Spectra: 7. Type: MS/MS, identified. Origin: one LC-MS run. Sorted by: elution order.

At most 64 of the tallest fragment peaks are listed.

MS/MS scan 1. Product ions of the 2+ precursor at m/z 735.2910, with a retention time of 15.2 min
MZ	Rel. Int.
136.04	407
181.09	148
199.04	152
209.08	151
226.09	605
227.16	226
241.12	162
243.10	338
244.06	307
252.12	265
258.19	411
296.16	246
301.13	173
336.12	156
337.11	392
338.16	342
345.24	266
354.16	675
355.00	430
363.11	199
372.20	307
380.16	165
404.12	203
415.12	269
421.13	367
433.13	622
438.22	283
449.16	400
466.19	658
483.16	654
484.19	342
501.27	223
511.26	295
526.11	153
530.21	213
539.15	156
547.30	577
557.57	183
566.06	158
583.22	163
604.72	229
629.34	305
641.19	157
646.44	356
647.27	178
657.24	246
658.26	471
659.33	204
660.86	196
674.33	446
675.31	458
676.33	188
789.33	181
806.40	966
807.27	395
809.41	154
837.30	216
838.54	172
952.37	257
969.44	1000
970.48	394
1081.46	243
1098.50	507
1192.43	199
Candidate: ENQEYMQNHYN
P(correct): 99%
Close rivals: none
Precursor error: -0.2 ppm; Matched intensity: 46%; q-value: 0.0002; Observed mass: 1468.567 Da
Interpreted peaks:
ion	m/z
Imm-Y	136.04
b2-H2O	226.09
y2	296.16
b3-H2O	354.16
b3	372.20
y3-H2O	415.12
y3	433.13
b4-H2O	483.16
b4	501.27
y4-NH3	530.21
y4	547.30
y5	675.31
y5 iso1	676.33
y6-NH3	789.33
y6	806.40
y6 iso1	807.27
y7-NH3	952.37
y7	969.44
y7 iso1	970.48
y8-NH3	1081.46
y8	1098.50

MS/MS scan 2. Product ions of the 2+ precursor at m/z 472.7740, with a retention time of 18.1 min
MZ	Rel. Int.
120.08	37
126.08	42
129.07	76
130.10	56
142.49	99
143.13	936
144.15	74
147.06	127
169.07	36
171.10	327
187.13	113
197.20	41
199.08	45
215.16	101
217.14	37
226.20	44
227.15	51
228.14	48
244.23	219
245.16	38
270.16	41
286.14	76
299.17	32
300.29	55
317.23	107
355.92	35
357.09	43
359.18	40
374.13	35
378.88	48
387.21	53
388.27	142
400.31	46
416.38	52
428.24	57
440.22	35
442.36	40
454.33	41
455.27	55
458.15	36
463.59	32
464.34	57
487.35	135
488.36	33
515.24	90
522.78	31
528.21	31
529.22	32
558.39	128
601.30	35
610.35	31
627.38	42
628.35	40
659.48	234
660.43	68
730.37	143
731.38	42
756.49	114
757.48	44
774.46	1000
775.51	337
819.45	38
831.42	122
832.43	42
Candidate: AVDTAVAGIK
P(correct): 99%
Close rivals: none
Precursor error: -0.4 ppm; Matched intensity: 67%; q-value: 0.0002; Observed mass: 943.533 Da
Interpreted peaks:
ion	m/z
y1-H2O	129.07
a2	143.13
y1	147.06
b2	171.10
y5^2+	244.23
b3	286.14
y3-H2O	299.17
y3-NH3	300.29
y3	317.23
a4	359.18
b4	387.21
y4	388.27
b5-H2O	440.22
b5	458.15
y5	487.35
y5 iso1	488.36
y6	558.39
b7-H2O	610.35
b7	628.35
y7	659.48
y7 iso1	660.43
y8-H2O	756.49
y8	774.46
y8 iso1	775.51

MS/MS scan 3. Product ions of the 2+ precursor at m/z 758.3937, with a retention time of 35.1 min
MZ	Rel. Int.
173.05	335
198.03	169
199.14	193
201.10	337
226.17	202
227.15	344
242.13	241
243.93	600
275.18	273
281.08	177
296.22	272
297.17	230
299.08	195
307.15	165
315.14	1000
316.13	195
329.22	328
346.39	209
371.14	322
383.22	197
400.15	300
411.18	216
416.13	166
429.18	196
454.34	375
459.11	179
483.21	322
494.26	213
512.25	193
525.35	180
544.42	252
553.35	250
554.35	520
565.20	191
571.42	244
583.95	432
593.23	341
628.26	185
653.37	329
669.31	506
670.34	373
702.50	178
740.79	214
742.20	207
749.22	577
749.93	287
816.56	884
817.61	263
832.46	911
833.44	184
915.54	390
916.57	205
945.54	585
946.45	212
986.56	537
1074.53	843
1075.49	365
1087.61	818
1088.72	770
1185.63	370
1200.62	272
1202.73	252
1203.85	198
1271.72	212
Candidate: ISIQELYDAHAAGK
P(correct): 99%
Close rivals: none
Precursor error: -0.0 ppm; Matched intensity: 33%; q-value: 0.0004; Observed mass: 1514.773 Da
Interpreted peaks:
ion	m/z
a2	173.05
b2	201.10
y3	275.18
b3-H2O	296.22
y5	483.21
b5-H2O	553.35
y6	554.35
b5	571.42
y7	669.31
p-H2O^2+	749.22
y8	832.46
y8 iso1	833.44
y9	945.54
y9 iso1	946.45
y10	1074.53
y10 iso1	1075.49
y11	1202.73
y11 iso1	1203.85

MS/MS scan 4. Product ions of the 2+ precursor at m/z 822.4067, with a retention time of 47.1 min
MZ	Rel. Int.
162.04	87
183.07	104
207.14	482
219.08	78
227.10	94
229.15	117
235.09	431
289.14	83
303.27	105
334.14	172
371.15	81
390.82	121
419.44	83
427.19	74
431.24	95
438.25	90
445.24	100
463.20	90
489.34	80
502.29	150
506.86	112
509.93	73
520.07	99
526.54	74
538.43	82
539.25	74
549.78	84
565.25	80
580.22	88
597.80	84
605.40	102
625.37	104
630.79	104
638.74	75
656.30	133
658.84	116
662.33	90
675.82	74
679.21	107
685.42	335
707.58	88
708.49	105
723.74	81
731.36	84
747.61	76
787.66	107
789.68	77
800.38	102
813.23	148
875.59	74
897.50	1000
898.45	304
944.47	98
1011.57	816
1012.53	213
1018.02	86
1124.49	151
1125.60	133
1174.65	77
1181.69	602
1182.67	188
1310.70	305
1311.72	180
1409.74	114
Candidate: SFVEGLNPDFTYVR
P(correct): 99%
Close rivals: none
Precursor error: -0.2 ppm; Matched intensity: 60%; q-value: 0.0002; Observed mass: 1642.799 Da
Interpreted peaks:
ion	m/z
a2	207.14
b2	235.09
b3	334.14
b4-H2O	445.24
b4	463.20
b5-H2O	502.29
y4	538.43
a6	605.40
y5	685.42
y6	800.38
y7	897.50
y7 iso1	898.45
y8	1011.57
y8 iso1	1012.53
y9	1124.49
y9 iso1	1125.60
y10	1181.69
y10 iso1	1182.67
y11	1310.70
y11 iso1	1311.72
y12	1409.74

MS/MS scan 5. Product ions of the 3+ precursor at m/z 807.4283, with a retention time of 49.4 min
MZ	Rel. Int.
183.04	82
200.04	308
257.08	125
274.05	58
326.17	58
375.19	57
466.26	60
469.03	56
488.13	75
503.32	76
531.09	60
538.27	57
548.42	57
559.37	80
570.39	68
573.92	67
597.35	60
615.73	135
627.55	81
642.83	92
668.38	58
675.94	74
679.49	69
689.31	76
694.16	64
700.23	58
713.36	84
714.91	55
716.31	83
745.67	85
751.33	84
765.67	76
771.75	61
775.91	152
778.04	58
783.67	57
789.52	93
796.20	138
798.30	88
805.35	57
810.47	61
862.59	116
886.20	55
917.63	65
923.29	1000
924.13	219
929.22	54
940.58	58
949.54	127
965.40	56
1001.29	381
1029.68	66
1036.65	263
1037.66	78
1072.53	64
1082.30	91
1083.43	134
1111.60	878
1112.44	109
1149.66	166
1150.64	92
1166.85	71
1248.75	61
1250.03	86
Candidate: AQGYGVPLEEKVISSPFDASVVK
P(correct): 99%
Close rivals: none
Precursor error: -0.2 ppm; Matched intensity: 42%; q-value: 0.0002; Observed mass: 2419.263 Da
Interpreted peaks:
ion	m/z
b2-NH3	183.04
b2	200.04
b3	257.08
y5	503.32
b6-NH3	559.37
y17^3+ or y12-H2O^2+	615.73
b12-H2O^2+	627.55
y8	862.59
y17^2+	923.29
y9	949.54
y19^2+	1001.29
y10	1036.65
y10 iso1	1037.66
y11	1149.66
y11 iso1	1150.64
y12	1248.75

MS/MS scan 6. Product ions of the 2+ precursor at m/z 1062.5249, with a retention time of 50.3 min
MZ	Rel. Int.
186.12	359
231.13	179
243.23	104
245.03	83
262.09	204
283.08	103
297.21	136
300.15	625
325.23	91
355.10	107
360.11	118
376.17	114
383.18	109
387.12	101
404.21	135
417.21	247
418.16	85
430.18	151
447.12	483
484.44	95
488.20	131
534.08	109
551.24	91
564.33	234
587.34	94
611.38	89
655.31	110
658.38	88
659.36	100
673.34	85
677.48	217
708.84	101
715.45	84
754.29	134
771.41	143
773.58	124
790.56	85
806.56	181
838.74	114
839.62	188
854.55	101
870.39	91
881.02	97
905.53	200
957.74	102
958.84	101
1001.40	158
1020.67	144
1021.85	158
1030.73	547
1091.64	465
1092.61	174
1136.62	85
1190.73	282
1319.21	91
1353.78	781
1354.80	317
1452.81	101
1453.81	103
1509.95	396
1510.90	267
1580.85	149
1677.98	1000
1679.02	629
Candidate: ANNM[Oxidation]PAGVYVADVELFGAAAK
P(correct): 99%
Close rivals: none
Precursor error: -0.2 ppm; Matched intensity: 67%; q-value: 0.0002; Observed mass: 2123.035 Da
Interpreted peaks:
ion	m/z
b2	186.12
b3-NH3	283.08
b3	300.15
y5	417.21
y5 iso1	418.16
b4-NH3	430.18
b4	447.12
y6	564.33
a6	587.34
b7-NH3	655.31
y7-H2O	659.36
y7	677.48
b8-NH3	754.29
b8	771.41
y8	806.56
y17^2+	839.62
y9	905.53
y10	1020.67
y11	1091.64
y11 iso1	1092.61
y12	1190.73
y13	1353.78
y13 iso1	1354.80
y14	1452.81
y14 iso1	1453.81
y15	1509.95
y15 iso1	1510.90
y16	1580.85
y17	1677.98
y17 iso1	1679.02

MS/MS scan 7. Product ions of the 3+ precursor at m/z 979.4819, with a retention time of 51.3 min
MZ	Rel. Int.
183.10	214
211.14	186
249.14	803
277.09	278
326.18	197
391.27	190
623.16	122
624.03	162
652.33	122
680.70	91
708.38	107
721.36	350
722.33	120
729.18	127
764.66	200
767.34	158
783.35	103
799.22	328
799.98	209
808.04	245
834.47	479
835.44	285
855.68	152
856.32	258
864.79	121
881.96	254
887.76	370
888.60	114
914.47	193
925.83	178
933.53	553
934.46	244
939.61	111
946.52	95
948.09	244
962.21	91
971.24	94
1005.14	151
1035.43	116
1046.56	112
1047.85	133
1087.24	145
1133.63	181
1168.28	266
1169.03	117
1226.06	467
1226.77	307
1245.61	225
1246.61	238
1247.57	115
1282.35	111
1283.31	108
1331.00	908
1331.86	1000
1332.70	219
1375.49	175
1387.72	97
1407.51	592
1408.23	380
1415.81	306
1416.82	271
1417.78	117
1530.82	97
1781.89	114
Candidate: YLPLDYYDIHLDPNASIVLNTDSER
P(correct): 99%
Close rivals: none
Precursor error: -0.0 ppm; Matched intensity: 44%; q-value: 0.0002; Observed mass: 2935.424 Da
Interpreted peaks:
ion	m/z
a2	249.14
b2	277.09
y3	391.27
y13^2+	708.38
y6	721.36
y6 iso1	722.33
y7	834.47
y7 iso1	835.44
y23^3+	887.76
y8	933.53
y8 iso1	934.46
y18^2+	1005.14
y9	1046.56
y10	1133.63
y20^2+	1168.28
y21^2+	1226.06
y22^2+	1282.35
y23^2+	1331.00
y13	1415.81
y13 iso1	1416.82
y14	1530.82

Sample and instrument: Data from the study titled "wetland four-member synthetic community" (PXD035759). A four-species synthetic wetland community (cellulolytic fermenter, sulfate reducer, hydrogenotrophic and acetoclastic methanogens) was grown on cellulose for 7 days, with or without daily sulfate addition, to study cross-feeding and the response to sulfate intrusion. Recorded for this sample: organism: Ruminiclostridium cellulolyticum + Desulfovibrio vulgaris + Methanospirillum hungatei + Methanosaeta concilii; strain: H10 + Hildenborough + JF-1 + GP6; material: cells (quad-culture cell pellet); medium: modified VM medium with 10 g/L cellulose. The protease used was trypsin. Peptides were fragmented with HCD and the spectra were recorded on LTQ Orbitrap Elite. The fragment scans are low resolution (about ±0.5 m/z).